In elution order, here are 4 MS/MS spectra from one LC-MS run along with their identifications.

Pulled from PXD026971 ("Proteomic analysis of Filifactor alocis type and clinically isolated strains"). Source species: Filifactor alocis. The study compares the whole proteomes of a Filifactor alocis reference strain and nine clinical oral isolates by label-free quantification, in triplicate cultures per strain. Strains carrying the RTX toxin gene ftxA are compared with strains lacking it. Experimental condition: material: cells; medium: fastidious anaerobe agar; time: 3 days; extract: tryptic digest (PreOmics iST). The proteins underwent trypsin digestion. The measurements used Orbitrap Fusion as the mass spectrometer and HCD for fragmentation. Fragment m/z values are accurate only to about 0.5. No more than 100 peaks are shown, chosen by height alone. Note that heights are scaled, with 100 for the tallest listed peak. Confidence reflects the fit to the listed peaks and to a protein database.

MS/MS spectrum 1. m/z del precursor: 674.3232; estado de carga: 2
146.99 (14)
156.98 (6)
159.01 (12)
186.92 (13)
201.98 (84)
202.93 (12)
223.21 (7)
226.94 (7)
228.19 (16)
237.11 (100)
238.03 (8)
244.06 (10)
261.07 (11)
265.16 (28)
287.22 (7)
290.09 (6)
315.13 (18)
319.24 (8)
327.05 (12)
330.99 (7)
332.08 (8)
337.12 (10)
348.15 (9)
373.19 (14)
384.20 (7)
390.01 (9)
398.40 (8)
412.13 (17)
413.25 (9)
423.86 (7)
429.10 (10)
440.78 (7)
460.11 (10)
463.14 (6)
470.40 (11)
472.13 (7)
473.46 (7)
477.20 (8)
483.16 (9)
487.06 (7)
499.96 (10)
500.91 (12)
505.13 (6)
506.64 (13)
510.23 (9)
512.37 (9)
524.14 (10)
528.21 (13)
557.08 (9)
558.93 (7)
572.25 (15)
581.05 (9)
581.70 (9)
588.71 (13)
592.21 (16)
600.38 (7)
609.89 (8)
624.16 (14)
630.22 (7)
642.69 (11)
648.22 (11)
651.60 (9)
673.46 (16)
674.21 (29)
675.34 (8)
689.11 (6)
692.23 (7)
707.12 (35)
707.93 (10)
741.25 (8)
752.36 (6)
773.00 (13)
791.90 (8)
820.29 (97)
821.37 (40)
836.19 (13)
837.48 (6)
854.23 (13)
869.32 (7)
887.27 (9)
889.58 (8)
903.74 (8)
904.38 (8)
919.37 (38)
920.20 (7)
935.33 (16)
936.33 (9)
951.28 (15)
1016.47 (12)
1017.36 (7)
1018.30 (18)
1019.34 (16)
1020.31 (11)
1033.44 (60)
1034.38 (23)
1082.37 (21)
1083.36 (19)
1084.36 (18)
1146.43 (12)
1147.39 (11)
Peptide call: SNINVLDEN[Deamidated]SNK (0.95)
Modified residues: deamidation on N9 | Order not shown by the fragments: S1-N2
Labelled peaks: 146.99 [y(1)], 201.98 [b(2)], 244.06 [y(2)-NH3], 261.07 [y(2)], 287.22 [a(3)], 315.13 [b(3)], 348.15 [y(3)], 412.13 [b(4)-NH3], 429.10 [b(4)], 463.14 [y(4)], 510.23 [b(5)-H2O], 528.21 [b(5)], 592.21 [y(5)], 707.12 [y(6)], 707.93 [y(6) 13C], 820.29 [y(7)], 821.37 [y(7) 13C], 919.37 [y(8)], 920.20 [y(8) 13C], 1033.44 [y(9)], 1034.38 [y(9) 13C], 1146.43 [y(10)]

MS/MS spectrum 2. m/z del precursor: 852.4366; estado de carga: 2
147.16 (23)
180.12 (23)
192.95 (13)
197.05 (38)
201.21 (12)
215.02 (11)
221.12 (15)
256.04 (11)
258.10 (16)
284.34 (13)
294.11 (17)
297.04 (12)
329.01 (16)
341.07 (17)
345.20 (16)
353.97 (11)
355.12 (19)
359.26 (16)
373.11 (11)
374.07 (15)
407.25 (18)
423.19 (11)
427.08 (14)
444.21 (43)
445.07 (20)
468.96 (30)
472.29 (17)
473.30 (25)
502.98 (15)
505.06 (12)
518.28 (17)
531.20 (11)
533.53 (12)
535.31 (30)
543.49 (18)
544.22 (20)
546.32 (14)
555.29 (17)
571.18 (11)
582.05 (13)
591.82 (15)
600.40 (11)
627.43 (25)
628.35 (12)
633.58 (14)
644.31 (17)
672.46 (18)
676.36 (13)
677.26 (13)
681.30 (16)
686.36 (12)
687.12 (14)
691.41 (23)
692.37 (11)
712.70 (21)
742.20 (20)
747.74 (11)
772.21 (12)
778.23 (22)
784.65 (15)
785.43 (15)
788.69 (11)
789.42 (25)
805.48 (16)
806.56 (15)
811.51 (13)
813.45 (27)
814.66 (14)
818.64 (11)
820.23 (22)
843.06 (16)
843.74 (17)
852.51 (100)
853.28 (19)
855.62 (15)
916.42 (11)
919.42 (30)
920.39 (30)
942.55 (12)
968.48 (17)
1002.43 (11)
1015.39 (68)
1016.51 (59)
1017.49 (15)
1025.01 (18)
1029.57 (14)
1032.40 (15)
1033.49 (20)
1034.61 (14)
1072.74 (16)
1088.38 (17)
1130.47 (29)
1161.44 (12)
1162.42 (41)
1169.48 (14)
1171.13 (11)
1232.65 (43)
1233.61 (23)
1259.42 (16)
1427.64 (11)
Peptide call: VDSGLAELNNGVQLM[Oxidation]K (0.99)
Modified residues: oxidation on M15 | Order not shown by the fragments: V1-D2, S3-G4, A6-E7, G11-V12
Labelled peaks: 147.16 [y(1)], 197.05 [b(2)-H2O], 215.02 [b(2)], 294.11 [y(2)], 341.07 [b(4)-H2O], 359.26 [b(4)], 407.25 [y(3)], 472.29 [b(5)], 518.28 [y(4)-NH3], 535.31 [y(4)], 644.31 [a(7)], 672.46 [b(7)], 691.41 [y(6)], 692.37 [y(6) 13C], 785.43 [b(8)], 805.48 [y(7)], 843.74 [precursor-H2O^2+], 919.42 [y(8)], 1232.65 [y(11)], 1233.61 [y(11) 13C]

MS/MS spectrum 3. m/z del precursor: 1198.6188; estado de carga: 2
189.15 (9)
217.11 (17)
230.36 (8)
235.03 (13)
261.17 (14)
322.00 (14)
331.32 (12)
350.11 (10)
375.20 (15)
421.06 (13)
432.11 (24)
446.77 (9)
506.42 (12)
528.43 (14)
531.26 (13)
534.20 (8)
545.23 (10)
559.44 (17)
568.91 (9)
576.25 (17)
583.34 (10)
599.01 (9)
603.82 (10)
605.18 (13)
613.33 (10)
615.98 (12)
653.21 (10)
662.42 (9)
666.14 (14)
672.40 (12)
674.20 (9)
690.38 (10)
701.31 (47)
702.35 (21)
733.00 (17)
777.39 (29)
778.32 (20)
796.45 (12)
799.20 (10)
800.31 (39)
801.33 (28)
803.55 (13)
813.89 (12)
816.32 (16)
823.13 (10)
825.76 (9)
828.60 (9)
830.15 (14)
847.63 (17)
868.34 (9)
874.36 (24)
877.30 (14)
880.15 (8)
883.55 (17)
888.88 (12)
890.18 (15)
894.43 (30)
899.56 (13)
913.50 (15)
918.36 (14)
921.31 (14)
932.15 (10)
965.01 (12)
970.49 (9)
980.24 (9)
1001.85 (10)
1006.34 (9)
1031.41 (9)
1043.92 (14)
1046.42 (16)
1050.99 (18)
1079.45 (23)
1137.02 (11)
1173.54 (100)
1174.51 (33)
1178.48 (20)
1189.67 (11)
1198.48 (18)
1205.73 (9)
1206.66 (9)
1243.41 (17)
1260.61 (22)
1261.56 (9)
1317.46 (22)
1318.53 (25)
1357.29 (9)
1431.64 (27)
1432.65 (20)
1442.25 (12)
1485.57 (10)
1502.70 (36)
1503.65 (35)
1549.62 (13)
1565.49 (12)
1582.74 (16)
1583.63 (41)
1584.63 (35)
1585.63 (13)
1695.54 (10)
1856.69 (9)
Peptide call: VSYAINM[Oxidation]VANGSPYIVQNQALK (0.99)
Modified residues: oxidation on M7 | Order not shown by the fragments: V1-Y3, N6-V8, P13-Y14, Q17-K22
Labelled peaks: 322.00 [a(3)], 350.11 [b(3)], 421.06 [b(4)], 534.20 [b(5)], 701.31 [y(6)], 702.35 [y(6) 13C], 800.31 [y(7)], 877.30 [b(8)-NH3], 894.43 [b(8)], 913.50 [y(8)], 1079.45 [b(10)], 1173.54 [y(10)], 1174.51 [y(10) 13C], 1189.67 [precursor-H2O^2+], 1260.61 [y(11)], 1261.56 [y(11) 13C], 1431.64 [y(13)], 1432.65 [y(13) 13C], 1502.70 [y(14)], 1503.65 [y(14) 13C]

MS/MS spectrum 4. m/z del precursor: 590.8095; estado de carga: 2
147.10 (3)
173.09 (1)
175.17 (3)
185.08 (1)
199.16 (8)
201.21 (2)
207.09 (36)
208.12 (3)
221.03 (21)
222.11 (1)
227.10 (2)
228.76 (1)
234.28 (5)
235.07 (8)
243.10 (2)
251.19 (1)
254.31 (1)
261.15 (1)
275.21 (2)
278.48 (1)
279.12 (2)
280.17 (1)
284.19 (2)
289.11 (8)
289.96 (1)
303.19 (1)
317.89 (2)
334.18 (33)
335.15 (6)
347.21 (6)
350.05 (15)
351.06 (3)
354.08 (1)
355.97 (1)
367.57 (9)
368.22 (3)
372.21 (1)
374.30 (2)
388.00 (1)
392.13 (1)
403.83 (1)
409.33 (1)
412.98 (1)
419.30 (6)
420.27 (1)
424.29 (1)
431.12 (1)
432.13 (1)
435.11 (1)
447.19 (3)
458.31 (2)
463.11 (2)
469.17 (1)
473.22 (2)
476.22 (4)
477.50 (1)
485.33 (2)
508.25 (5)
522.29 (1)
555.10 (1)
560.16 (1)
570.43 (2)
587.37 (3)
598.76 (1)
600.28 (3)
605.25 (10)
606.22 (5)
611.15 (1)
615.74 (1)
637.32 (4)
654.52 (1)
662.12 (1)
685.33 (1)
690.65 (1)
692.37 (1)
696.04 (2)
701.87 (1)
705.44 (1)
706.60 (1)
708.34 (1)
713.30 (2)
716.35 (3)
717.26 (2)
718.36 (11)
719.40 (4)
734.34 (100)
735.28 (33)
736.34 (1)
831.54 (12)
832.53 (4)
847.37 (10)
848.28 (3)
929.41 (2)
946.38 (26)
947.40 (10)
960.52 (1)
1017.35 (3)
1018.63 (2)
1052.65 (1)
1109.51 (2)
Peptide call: AYN[Deamidated]LLEELSK (0.99)
Modified residues: deamidation on N3 | Order not shown by the fragments: L8-S9
Labelled peaks: 147.10 [y(1)], 207.09 [a(2)], 235.07 [b(2)], 347.21 [y(3)], 350.05 [b(3)], 351.06 [b(3) 13C], 463.11 [b(4)], 476.22 [y(4)], 587.37 [y(5)-H2O], 605.25 [y(5)], 606.22 [y(5) 13C], 718.36 [y(6)], 719.40 [y(6) 13C], 831.54 [y(7)], 832.53 [y(7) 13C], 946.38 [y(8)], 1017.35 [b(9)-NH3], 1109.51 [y(9)]